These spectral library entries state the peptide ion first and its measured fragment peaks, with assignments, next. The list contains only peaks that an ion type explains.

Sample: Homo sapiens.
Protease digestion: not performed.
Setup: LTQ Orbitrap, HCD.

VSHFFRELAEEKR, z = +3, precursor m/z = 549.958
110.071	27	imm. H
120.081	6	imm. F
159.112	7	a(2)
175.118	21	y(1)
187.107	4	b(2)
197.103	4	internal SH-CO
207.087	2	internal SH-H2O
225.097	15	internal SH
257.139	4	internal HF-CO
285.133	4	internal HF
303.213	26	y(2)
306.155	7	b(3)-H2O
324.165	7	b(3)
372.165	3	internal SHF
432.255	6	y(3)
487.923	63	y(11)+++
515.787	3	y(8)++
516.934	36	y(12)+++
543.953	5	p-H2O+++
544.287	7	b(9)++
561.297	6	y(4)
589.318	31	y(9)++
632.335	10	y(5)
654.341	7	y(10)-NH3++
662.853	100	y(10)++
722.868	4	y(11)-NH3++
731.382	35	y(11)++
745.421	4	y(6)
765.894	4	y(12)-H2O++
766.389	6	y(12)-NH3++
774.898	35	y(12)++
874.459	4	y(7)
Est. probability: 99%

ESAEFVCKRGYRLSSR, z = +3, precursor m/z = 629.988
120.080	7	imm. F
136.075	14	imm. Y
175.118	10	y(1)
189.087	12	a(2)
199.071	14	b(2)-H2O
201.087	8	internal AE
217.081	8	b(2)
270.108	9	b(3)-H2O
288.118	8	b(3)
399.149	7	b(4)-H2O
462.266	6	y(4)
534.285	5	y(13)+++
557.960	9	y(14)+++
586.972	30	y(15)+++
604.819	21	y(10)-NH3++
613.331	7	y(10)++
623.983	100	p-H2O+++
654.352	27	y(11)-NH3++
662.864	9	y(11)++
727.886	35	y(12)-NH3++
736.399	15	y(12)++
736.901	15	y(12)++ 13C
792.408	23	y(13)-NH3++
800.922	12	y(13)++
827.927	21	y(14)-NH3++
836.441	15	y(14)++
857.419	6	b(15)++
871.442	12	y(15)-NH3++
879.951	6	y(15)++
Est. probability: 99%